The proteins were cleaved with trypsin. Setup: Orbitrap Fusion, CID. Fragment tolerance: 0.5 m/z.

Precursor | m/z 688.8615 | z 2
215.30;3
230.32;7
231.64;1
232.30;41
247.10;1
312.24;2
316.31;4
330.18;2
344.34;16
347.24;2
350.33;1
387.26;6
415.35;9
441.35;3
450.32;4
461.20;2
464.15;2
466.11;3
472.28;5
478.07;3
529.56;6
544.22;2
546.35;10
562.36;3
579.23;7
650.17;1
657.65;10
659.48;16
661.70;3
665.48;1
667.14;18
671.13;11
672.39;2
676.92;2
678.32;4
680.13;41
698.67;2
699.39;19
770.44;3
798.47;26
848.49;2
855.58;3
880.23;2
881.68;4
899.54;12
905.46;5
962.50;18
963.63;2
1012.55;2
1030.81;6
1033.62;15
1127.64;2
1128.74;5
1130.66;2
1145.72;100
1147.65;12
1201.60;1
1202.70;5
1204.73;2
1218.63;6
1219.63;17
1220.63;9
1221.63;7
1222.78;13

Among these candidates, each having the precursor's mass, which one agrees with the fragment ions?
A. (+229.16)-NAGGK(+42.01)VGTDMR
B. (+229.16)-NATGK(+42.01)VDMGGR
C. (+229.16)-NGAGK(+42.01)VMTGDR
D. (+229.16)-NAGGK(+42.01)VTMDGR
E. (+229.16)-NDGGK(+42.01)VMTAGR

Best fit: D
Matched b and y ion counts: 15 for A, 7 for B, 15 for C, 21 for D and 5 for E.

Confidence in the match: almost certain
Peak assignments:
232.30 → y2
347.24 → y3
579.23 → y5
678.32 → y6
905.46 → y8
962.50 → y9
1033.62 → y10
344.34 → b1
415.35 → b2
472.28 → b3
529.56 → b4
699.39 → b5
798.47 → b6
899.54 → b7
1030.81 → b8
1145.72 → b9
1202.70 → b10
215.30 → y2-NH3
330.18 → y3-NH3
461.20 → y4-NH3
562.36 → y5-NH3
881.68 → b7-H2O
1012.55 → b8-H2O
1128.74 → b9-NH3
316.31 → a1
387.26 → a2
680.13 → p-H2O++
963.63 → y9 M+1